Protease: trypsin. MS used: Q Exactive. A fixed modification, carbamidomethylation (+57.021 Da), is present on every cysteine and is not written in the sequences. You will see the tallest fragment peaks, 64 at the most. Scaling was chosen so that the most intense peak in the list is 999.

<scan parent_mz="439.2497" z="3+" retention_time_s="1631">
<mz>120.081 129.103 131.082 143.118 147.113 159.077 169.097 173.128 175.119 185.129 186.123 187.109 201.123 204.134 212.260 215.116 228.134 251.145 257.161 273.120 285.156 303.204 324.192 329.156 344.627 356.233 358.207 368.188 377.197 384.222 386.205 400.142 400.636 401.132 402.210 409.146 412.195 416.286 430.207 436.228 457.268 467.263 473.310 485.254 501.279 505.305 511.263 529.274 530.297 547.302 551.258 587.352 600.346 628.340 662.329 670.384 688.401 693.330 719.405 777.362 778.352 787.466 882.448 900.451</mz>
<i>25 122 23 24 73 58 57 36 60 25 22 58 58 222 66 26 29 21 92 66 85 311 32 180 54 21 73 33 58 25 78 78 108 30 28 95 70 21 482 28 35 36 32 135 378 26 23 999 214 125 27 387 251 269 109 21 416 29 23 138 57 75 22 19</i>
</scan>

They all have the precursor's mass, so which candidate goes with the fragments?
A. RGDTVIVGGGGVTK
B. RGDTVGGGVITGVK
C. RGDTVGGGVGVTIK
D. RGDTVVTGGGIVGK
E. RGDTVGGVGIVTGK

D = RGDTVVTGGGIVGK.

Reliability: 99%
Peak annotations: 129.103 y1-H2O, 131.082 int(TG-CO), 147.113 y1, 159.077 int(TG), 173.128 int(TV-CO), 186.123 y2-H2O, 187.109 y2-NH3, 201.123 int(TV), 204.134 y2, 228.134 int(GGI), 273.120 int(TGGG), 285.156 int(GGGI), 303.204 y3, 329.156 b3, 402.210 a4, 412.195 b4-H2O, 416.286 y4, 430.207 b4, 473.310 y5, 501.279 a5, 511.263 b5-H2O, 529.274 b5, 587.352 y7, 600.346 a6, 628.340 b6, 670.384 y8-H2O, 688.401 y8, 787.466 y9, 882.448 b10-H2O, 900.451 b10